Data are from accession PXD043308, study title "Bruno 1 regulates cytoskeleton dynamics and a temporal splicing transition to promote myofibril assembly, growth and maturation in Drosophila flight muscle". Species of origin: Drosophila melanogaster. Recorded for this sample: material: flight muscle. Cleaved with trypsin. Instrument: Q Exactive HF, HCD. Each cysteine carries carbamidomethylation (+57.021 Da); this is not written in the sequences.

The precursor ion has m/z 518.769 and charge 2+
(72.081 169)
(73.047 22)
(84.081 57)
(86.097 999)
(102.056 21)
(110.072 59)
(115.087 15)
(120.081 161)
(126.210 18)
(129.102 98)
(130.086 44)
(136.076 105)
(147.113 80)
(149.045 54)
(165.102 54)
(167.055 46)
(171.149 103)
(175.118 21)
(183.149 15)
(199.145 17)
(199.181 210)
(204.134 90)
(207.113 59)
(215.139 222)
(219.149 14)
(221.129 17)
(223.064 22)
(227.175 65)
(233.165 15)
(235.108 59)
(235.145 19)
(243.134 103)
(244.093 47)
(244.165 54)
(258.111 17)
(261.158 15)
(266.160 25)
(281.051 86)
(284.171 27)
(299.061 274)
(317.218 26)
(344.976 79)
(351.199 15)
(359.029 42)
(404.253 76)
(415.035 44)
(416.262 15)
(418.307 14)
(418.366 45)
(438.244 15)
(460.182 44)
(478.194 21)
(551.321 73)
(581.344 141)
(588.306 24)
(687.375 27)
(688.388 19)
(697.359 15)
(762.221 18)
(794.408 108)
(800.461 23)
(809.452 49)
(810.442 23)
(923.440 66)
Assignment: IENEFSIGK, 0.99
Mods: none
Bond coverage: 7 of 8
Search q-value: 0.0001
Organism: Drosophila melanogaster
Measured neutral mass: 1035.523 Da
Assignments: {"147.11": "y(1) +K", "204.13": "y(2) +G", "317.22": "y(3) +I", "404.25": "y(4) +S", "551.32": "y(5) +F", "794.41": "y(7) +NE", "923.44": "y(8) +E", "243.13": "b(2) +IE", "129.10": "y(1)-H2O", "130.09": "y(1)-NH3", "215.14": "a(2)", "207.11": "internal-FS-CO", "235.11": "internal-FS", "244.09": "internal-EN", "478.19": "internal-NEFS", "84.08": "immonium K-NH3", "86.10": "immonium L/I", "102.06": "immonium E", "120.08": "immonium F"}